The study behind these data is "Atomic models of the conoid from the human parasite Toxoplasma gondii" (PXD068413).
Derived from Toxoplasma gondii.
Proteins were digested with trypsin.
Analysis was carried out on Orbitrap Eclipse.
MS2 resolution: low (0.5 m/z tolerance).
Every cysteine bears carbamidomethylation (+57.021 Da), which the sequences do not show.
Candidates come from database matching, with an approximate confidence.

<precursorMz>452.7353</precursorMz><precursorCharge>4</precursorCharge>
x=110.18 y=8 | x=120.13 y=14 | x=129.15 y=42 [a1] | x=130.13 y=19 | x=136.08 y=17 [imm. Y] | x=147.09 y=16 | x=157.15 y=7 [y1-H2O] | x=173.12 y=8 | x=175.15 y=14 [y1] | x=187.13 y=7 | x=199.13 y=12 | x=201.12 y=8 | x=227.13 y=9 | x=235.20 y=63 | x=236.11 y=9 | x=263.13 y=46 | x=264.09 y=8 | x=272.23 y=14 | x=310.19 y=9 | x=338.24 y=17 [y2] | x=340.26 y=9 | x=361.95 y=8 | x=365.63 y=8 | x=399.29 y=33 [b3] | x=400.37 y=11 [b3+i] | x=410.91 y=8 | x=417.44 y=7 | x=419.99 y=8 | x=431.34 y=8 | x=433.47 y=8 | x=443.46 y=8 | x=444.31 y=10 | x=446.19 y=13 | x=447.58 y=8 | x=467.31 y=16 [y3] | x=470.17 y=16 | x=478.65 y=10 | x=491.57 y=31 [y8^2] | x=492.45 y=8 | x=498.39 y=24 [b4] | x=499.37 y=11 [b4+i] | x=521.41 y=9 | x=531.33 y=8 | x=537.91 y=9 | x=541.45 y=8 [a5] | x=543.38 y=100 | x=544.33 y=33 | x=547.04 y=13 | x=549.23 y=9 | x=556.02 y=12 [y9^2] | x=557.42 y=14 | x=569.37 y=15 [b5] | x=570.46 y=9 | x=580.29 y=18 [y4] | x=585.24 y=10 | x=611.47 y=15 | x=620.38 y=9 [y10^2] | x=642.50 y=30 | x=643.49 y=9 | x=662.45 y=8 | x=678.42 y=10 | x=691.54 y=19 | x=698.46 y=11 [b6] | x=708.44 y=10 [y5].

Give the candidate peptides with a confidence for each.
RLEVAEESGEKIEYR
Confidence: 0.99
Lower-ranked matches: n/a